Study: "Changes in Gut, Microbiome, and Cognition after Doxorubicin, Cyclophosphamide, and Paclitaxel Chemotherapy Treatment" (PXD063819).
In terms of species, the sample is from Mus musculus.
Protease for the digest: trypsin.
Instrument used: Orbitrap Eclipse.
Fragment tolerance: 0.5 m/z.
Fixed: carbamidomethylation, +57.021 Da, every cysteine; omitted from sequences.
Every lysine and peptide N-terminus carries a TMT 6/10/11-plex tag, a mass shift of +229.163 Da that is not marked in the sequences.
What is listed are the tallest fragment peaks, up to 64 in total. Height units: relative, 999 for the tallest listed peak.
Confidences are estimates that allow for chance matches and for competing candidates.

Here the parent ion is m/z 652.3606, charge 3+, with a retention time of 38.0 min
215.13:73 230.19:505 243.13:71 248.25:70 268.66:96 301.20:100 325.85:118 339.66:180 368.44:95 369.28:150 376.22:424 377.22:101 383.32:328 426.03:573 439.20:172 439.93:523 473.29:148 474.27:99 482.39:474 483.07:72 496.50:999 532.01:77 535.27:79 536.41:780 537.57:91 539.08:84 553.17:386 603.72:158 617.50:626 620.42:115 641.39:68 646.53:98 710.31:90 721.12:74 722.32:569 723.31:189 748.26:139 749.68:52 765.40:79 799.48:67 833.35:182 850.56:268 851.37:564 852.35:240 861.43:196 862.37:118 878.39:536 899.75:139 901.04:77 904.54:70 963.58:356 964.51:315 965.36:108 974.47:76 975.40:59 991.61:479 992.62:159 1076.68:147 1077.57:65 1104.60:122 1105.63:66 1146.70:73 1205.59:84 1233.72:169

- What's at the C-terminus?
  Lysine (K).

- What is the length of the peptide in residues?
  The peptide has 12 residues.

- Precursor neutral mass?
  1954.060 Da, the result of (m/z minus 1.00728) times 3.

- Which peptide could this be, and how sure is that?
  RYESLLLEADCK
P(correct): 0.99
Next best: none found

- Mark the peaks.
  - 268.66: y2++
- 339.66: b3++
- 376.22: y1+
- 377.22: y1+ iso1
- 383.32: b4++
- 439.93: b5++
- 483.07: y6++
- 496.50: b6++
- 536.41: y2+
- 537.57: y2+ iso1
- 539.08: y7++
- 553.17: b7++
- 617.50: b8++
- 646.53: precursor-H2O+++
- 710.31: b10++
- 722.32: y4+
- 723.31: y4+ iso1
- 765.40: b4+
- 833.35: y5-H2O+
- 851.37: y5+
- 852.35: y5+ iso1
- 861.43: b5-NH3+
- 862.37: b5-NH3+ iso1
- 878.39: b5+
- 974.47: b6-NH3+
- 975.40: b6-NH3+ iso1
- 991.61: b6+
- 992.62: b6+ iso1
- 1104.60: b7+
- 1105.63: b7+ iso1
- 1233.72: b8+

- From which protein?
  Fucose mutarotase (Fuom, Q8R2K1), residues 97 to 108.

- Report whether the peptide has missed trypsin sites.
  Missed cleavage count: 1; located after R1.

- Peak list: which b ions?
  b3, b4, b5, b6, b7, b8 and b10.